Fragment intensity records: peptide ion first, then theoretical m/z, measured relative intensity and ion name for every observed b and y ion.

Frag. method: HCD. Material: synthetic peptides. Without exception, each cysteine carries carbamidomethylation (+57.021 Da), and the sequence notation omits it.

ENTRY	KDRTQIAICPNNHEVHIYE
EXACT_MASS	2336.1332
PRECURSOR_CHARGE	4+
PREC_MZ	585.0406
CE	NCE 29
 Peak m/z     int %       ion
-----------------------------
  148.060        58        y1
  244.129         2        b2
  311.124       100        y2
  315.172         6      b5^2
  371.714        13      b6^2
  407.233        29      b7^2
  424.208         4        y3
  463.775        19      b8^2
  471.242         7     b12^3
  516.928         3     b13^3
  543.790        20      b9^2
  559.942        20     b14^3
  561.267         9        y4
  592.316         4     b10^2
  592.965        23     b15^3
  626.291        17     y10^2
  638.651       100     b16^3
  660.335         4        y5
  676.346        13     b17^3
  706.307        12     y11^2
  737.020        10     y18^3
  762.849         8     y12^2
  789.378         5        y6
  813.458        15        b7
  839.410        11     b14^2
  888.944        32     b15^2
  926.542         5        b8
  957.474        25     b16^2
$$$$

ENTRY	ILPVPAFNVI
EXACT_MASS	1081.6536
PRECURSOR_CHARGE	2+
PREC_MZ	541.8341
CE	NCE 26
 Peak m/z     int %       ion
-----------------------------
  132.102        65        y1
  227.175        99        b2
  231.170        33        y2
  324.228        37        b3
  423.297        32        b4
  660.372        96        y6
  738.455        26        b7
  852.498       100        b8
  856.493        38        y8
  951.566        24        b9
$$$$

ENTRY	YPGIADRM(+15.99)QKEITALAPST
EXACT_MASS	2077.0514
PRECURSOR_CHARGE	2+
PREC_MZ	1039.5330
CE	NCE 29
 Peak m/z     int %       ion
-----------------------------
  207.098         7        y2
  261.123         4        b2
  304.150        81        y3
  318.145         9        b3
  375.187        24        y4
  431.229         8        b4
  488.271         1        y5
  502.266         4        b5
  559.309         1        y6
  588.795         1     b10^2
  617.293         6        b6
  653.316         7     b11^2
  660.356         3        y7
  709.858         9     b12^2
  731.390         6     y13^2
  760.382         8     b13^2
  773.394         6        b7
  795.901        38     b14^2
  852.443        47     b15^2
  887.961       100     b16^2
  909.475         2     y17^2
  920.429         3        b8
  936.488         4     b17^2
  958.001         2     y18^2
  980.004         5     b18^2
 1048.488         8        b9
 1158.636         3       y11
 1176.583         4       b10
 1305.626         6       b11
 1418.710         5       b12
 1461.773         1       y13
 1519.757         2       b13
 1590.794         4       b14
 1703.879         7       b15
 1774.916        12       b16
$$$$

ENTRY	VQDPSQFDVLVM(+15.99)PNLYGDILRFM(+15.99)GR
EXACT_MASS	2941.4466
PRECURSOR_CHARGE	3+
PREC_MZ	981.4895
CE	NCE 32
 Peak m/z     int %       ion
-----------------------------
  175.119        10        y1
  228.134        98        b2
  232.140         4        y2
  343.161        89        b3
  454.760        15      y7^2
  526.244         7        y4
  527.246         9        b5
  540.785         3      y9^2
  622.316         8     y10^2
  655.305        16        b6
  678.858         7     y11^2
  735.880         5     y12^2
  784.406       100     y13^2
  802.373        10        b7
  857.924        62     y14^2
  907.458        60     y15^2
  917.400         5        b8
  964.000        72     y16^2
 1013.534        61     y17^2
 1016.468         4        b9
 1071.048        64     y18^2
 1080.562        53        y9
 1144.582        85     y19^2
 1208.611        17     y20^2
 1209.112        21     b21^2
 1228.621         5       b11
 1252.127        23     y21^2
 1300.654        72     y22^2
 1358.167        27     y23^2
$$$$